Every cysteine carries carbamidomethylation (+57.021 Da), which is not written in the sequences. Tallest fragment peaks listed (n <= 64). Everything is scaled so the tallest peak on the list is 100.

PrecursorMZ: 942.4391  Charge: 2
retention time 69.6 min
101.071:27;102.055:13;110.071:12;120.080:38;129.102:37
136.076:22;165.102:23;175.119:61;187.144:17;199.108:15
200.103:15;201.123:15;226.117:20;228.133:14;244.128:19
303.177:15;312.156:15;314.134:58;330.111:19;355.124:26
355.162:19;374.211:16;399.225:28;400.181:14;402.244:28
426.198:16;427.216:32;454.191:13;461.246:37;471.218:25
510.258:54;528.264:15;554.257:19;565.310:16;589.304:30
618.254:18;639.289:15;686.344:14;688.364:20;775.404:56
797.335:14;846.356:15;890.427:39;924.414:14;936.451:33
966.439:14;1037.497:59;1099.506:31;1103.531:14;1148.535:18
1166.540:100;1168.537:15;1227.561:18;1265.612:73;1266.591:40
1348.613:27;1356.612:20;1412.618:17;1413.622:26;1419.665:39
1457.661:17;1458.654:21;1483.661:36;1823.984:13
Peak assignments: 175.119 [y1], 402.244 [y4], 565.310 [y5], 936.451 [y8], 1099.506 [y9], 1227.561 [y10], 1356.612 [y11], 1457.661 [y12], 199.108 [b2], 314.134 [b3], 427.216 [b4], 528.264 [b5], 510.258 [b5-H2O], 639.289 [b6-H2O], 399.225 [a4], 228.133 [internal GAV], 101.071 [imm Q], 102.055 [imm E], 136.076 [imm Y], 1458.654 [y12 M+1]
Putative peptide: [Formyl]-VADLTEQYNEQYGAVR [probable]
Mass error: -3.2 ppm
Intensity explained: 32%
Backbone bonds with an ion: 10 of 15
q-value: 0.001
Protein: RNA-binding protein 4 (RBM4, Q9BWF3)
Location: 183-198
Taxon: Homo sapiens
Residues whose order the peaks leave open: V1-A2, N9-Q11, G13-V15

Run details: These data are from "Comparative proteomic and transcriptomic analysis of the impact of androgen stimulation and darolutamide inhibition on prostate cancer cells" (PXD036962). Taxon: Homo sapiens. Sample conditions: strain: VCaP; material: prostate cancer cell line. Protein digestion was performed with trypsin. Fragmentation by HCD; spectra measured on Q Exactive Plus.